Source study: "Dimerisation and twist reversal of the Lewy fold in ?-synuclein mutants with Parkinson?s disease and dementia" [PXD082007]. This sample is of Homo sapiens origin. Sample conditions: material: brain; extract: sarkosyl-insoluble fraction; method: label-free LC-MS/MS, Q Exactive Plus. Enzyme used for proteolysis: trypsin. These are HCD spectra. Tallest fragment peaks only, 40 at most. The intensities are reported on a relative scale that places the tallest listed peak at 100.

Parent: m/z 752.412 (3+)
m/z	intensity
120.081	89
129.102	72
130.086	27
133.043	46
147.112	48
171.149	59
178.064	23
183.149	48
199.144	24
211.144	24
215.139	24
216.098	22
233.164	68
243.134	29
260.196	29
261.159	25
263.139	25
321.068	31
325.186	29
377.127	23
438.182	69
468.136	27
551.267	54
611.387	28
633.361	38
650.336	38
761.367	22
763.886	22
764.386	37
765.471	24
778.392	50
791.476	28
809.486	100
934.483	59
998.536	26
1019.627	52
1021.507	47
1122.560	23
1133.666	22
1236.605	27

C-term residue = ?
Residue: lysine (K).

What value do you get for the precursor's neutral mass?
2254.214 Da, found by subtracting 1.00728 from the m/z and multiplying the difference by 3.

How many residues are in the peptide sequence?
Its length is 20 residues.

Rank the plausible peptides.
- IEVRIPTPLNTSGVQVIC[Carbamidomethyl]MK 0.99

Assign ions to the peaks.
m/z 147.112: y1
m/z 438.182: y3
m/z 551.267: y4
m/z 650.336: y5
m/z 778.392: y6
m/z 934.483: y8
m/z 1021.507: y9
m/z 1122.560: y10
m/z 1236.605: y11
m/z 243.134: b2
m/z 611.387: b5
m/z 809.486: b7
m/z 1019.627: b9
m/z 1133.666: b10
m/z 129.102: y1-H2O
m/z 130.086: y1-NH3
m/z 761.367: y6-NH3
m/z 998.536: y18-NH3 2+
m/z 791.476: b7-H2O
m/z 215.139: a2
m/z 183.149: IP-CO internal
m/z 211.144: IP internal
m/z 216.098: NT internal
m/z 325.186: PLN internal
m/z 133.043: imm(C(cam))

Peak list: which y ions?
y1, y3, y4, y5, y6, y8, y9, y10 and y11.